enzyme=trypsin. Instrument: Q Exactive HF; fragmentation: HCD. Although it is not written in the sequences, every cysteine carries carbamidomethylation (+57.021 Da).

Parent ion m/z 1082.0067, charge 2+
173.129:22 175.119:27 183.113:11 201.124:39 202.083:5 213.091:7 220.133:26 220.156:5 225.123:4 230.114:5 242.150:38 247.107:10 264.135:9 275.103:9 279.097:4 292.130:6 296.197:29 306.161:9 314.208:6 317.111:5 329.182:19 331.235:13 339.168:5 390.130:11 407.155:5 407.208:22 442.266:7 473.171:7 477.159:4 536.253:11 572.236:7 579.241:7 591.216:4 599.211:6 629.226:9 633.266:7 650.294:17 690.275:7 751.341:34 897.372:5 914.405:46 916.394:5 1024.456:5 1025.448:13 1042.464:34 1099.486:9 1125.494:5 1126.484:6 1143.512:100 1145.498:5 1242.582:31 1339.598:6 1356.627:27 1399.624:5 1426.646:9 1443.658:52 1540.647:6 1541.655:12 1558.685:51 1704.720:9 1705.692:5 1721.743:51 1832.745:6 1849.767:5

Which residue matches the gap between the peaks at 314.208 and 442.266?
The difference is 128.058, which corresponds to glutamine (Q), residue mass 128.059.

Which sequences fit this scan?
LSLQYDSNVTQYTNETMR (prob. 99%)

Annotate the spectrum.
1143.512 (y9); 1443.658 (y12); 1558.685 (y13); 1721.743 (y14); 914.405 (y7); 201.124 (b2); 242.150 (internal LQ); 751.341 (y6); 1042.464 (y8); 1242.582 (y10); 296.197 (b3-H2O); 175.119 (y1); 1356.627 (y11); 173.129 (a2); 407.208 (y3); 329.182 (internal SLQ); 650.294 (y5); 1541.655 (y13-NH3); 536.253 (y4); 183.113 (b2-H2O); 1704.720 (y14-NH3); 306.161 (y2); 264.135 (internal QY-CO); 442.266 (b4); 633.266 (y5-NH3); 292.130 (internal QY); 1126.484 (y9-NH3); 314.208 (b3); 1339.598 (y11-NH3); 407.155 (internal QYD); 202.083 (internal SN); 916.394 (y15-H2O 2+); 230.114 (internal TQ); 1125.494 (y9-H2O); 897.372 (y7-NH3); 317.111 (internal DSN); 1024.456 (y8-H2O); 279.097 (internal YD)

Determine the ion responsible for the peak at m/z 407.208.
m/z 407.208 is labelled y3, which refers to the last 3 residues (TMR), charge 1+.

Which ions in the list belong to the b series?
b2, b3 and b4.

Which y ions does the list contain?
y1, y2, y3, y4, y5, y6, y7, y8, y9, y10, y11, y12, y13 and y14.

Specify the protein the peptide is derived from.
Transaminated amino acid decarboxylase (ARO10, Q06408), residues 392 to 409.